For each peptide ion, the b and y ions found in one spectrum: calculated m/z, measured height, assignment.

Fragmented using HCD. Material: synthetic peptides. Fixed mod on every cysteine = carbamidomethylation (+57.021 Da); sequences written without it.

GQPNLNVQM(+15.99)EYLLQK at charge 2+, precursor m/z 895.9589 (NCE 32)
[
147.113 / 22 "y1"
186.087 / 46 "b2"
275.171 / 38 "y2"
388.255 / 51 "y3"
397.183 / 3 "b4"
501.340 / 35 "y4"
510.267 / 14 "b5"
624.310 / 4 "b6"
641.329 / 2 "y10^2+"
664.403 / 20 "y5"
697.871 / 4 "y11^2+"
723.378 / 6 "b7"
754.893 / 4 "y12^2+"
793.445 / 16 "y6"
803.419 / 100 "y13^2+"
940.481 / 28 "y7"
1068.539 / 44 "y8"
1167.608 / 30 "y9"
1281.651 / 50 "y10"
1394.735 / 21 "y11"
1508.778 / 8 "y12"
1605.830 / 20 "y13"
]

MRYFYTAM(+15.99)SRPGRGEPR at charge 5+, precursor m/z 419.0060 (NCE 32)
[
175.119 / 45 "y1"
272.172 / 97 "y2"
288.149 / 40 "b2"
308.842 / 5 "y8^3+"
337.853 / 10 "y9^3+"
384.709 / 14 "y7^2+"
386.865 / 5 "y10^3+"
410.544 / 42 "y11^3+"
444.226 / 100 "y12^3+"
451.212 / 31 "b3"
458.236 / 6 "y4"
498.581 / 41 "y13^3+"
506.276 / 5 "y9^2+"
579.793 / 17 "y10^2+"
598.281 / 54 "b4"
761.344 / 7 "b5"
]

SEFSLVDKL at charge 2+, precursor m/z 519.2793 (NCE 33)
[
132.102 / 5 "y1"
217.082 / 100 "b2"
260.197 / 30 "y2"
294.192 / 1 "y5^2+"
337.708 / 1 "y6^2+"
364.150 / 10 "b3"
375.224 / 43 "y3"
411.242 / 3 "y7^2+"
451.182 / 5 "b4"
474.292 / 34 "y4"
564.266 / 2 "b5"
587.376 / 27 "y5"
663.335 / 1 "b6"
674.408 / 48 "y6"
821.477 / 65 "y7"
950.519 / 2 "y8"
]

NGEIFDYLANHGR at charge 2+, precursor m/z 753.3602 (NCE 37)
[
172.072 / 59 "b2"
175.119 / 12 "y1"
232.140 / 13 "y2"
301.114 / 100 "b3"
334.185 / 1 "y6^2+"
369.199 / 13 "y3"
414.198 / 5 "b4"
415.717 / 2 "y7^2+"
473.230 / 1 "y8^2+"
483.242 / 16 "y4"
546.765 / 3 "y9^2+"
554.279 / 38 "y5"
561.267 / 1 "b5"
603.307 / 1 "y10^2+"
667.363 / 29 "y6"
676.294 / 1 "b6"
830.427 / 60 "y7"
945.454 / 44 "y8"
1092.522 / 68 "y9"
1205.606 / 22 "y10"
1334.649 / 2 "y11"
]

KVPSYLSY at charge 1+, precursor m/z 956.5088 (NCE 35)
[
182.081 / 7 "y1"
228.171 / 7 "b2"
269.113 / 35 "y2"
325.223 / 4 "b3"
382.197 / 9 "y3"
412.255 / 5 "b4"
545.261 / 7 "y4"
575.319 / 7 "b5"
632.293 / 3 "y5"
688.403 / 10 "b6"
729.345 / 100 "y6"
828.414 / 8 "y7"
]

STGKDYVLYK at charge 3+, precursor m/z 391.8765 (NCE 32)
[
147.113 / 92 "y1"
189.087 / 20 "b2"
212.134 / 3 "y3^2+"
310.176 / 100 "y2"
374.203 / 3 "b4"
423.260 / 56 "y3"
464.761 / 5 "y7^2+"
489.230 / 16 "b5"
493.271 / 9 "y8^2+"
522.329 / 14 "y4"
543.795 / 4 "y9^2+"
652.294 / 21 "b6"
685.392 / 15 "y5"
751.362 / 4 "b7"
800.419 / 26 "y6"
928.514 / 1 "y7"
985.535 / 1 "y8"
]

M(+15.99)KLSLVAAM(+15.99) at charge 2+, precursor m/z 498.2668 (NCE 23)
[
166.053 / 100 "y1"
237.090 / 62 "y2"
276.138 / 6 "b2"
308.127 / 54 "y3"
344.707 / 1 "b6^2+"
380.225 / 10 "b7^2+"
389.222 / 5 "b3"
407.196 / 13 "y4"
415.744 / 8 "b8^2+"
476.254 / 4 "b4"
520.280 / 4 "y5"
589.338 / 11 "b5"
607.312 / 3 "y6"
688.406 / 61 "b6"
720.396 / 4 "y7"
759.443 / 57 "b7"
830.480 / 78 "b8"
848.491 / 1 "y8"
]

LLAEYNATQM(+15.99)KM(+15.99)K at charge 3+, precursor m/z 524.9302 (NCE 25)
[
147.113 / 1 "y1"
227.175 / 19 "b2"
294.148 / 1 "y2"
298.213 / 2 "b3"
349.172 / 1 "y5^2+"
399.696 / 1 "y6^2+"
422.243 / 1 "y3"
427.255 / 1 "b4"
435.215 / 1 "y7^2+"
492.236 / 2 "y8^2+"
569.279 / 1 "y4"
573.768 / 9 "y9^2+"
590.318 / 1 "b5"
638.289 / 10 "y10^2+"
673.808 / 100 "y11^2+"
697.337 / 1 "y5"
704.361 / 1 "b6"
730.350 / 16 "y12^2+"
775.398 / 1 "b7"
798.385 / 1 "y6"
869.422 / 1 "y7"
983.465 / 1 "y8"
1146.528 / 1 "y9"
]

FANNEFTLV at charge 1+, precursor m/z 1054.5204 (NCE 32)
[
219.113 / 23 "b2"
231.170 / 7 "y2"
332.218 / 2 "y3"
333.156 / 34 "b3"
447.199 / 33 "b4"
479.286 / 1 "y4"
576.241 / 100 "b5"
723.310 / 13 "b6"
824.357 / 9 "b7"
937.441 / 6 "b8"
]

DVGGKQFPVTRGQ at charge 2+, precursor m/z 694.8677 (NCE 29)
[
147.076 / 8 "y1"
204.098 / 1 "y2"
215.103 / 9 "b2"
272.124 / 3 "b3"
329.146 / 8 "b4"
329.188 / 1 "y6^2+"
360.199 / 6 "y3"
402.722 / 1 "y7^2+"
457.241 / 12 "b5"
461.247 / 12 "y4"
466.751 / 1 "y8^2+"
530.799 / 11 "y9^2+"
559.309 / 11 "y10^2+"
560.315 / 4 "y5"
585.299 / 24 "b6"
587.820 / 46 "y11^2+"
593.322 / 8 "b11^2+"
621.833 / 5 "b12^2+"
637.354 / 41 "y12^2+"
657.368 / 100 "y6"
732.367 / 22 "b7"
804.436 / 49 "y7"
829.420 / 1 "b8"
928.489 / 2 "b9"
932.495 / 40 "y8"
1029.536 / 1 "b10"
1060.590 / 2 "y9"
1117.611 / 2 "y10"
1174.633 / 6 "y11"
]

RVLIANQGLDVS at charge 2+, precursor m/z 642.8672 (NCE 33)
[
106.050 / 3 "y1"
205.118 / 20 "y2"
256.177 / 7 "b2"
320.145 / 2 "y3"
334.216 / 13 "b6^2+"
369.261 / 26 "b3"
398.245 / 18 "b7^2+"
426.756 / 51 "b8^2+"
433.229 / 1 "y4"
482.345 / 68 "b4"
490.251 / 1 "y5"
540.812 / 3 "b10^2+"
553.382 / 41 "b5"
618.309 / 1 "y6"
667.425 / 31 "b6"
795.484 / 23 "b7"
852.505 / 39 "b8"
965.589 / 19 "b9"
1080.616 / 100 "b10"
1179.684 / 1 "b11"
]

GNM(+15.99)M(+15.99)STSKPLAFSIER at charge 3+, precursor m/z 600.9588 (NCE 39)
[
172.072 / 16 "b2"
175.119 / 41 "y1"
304.162 / 7 "y2"
319.107 / 13 "b3"
326.177 / 1 "y5^2+"
417.246 / 12 "y3"
466.142 / 2 "b4"
466.764 / 9 "y8^2+"
504.278 / 43 "y4"
530.811 / 4 "y9^2+"
574.327 / 1 "y10^2+"
651.346 / 54 "y5"
668.367 / 3 "y12^2+"
722.383 / 78 "y6"
741.885 / 2 "y13^2+"
835.467 / 32 "y7"
932.520 / 100 "y8"
1060.615 / 4 "y9"
1147.647 / 6 "y10"
1248.695 / 2 "y11"
1335.727 / 2 "y12"
]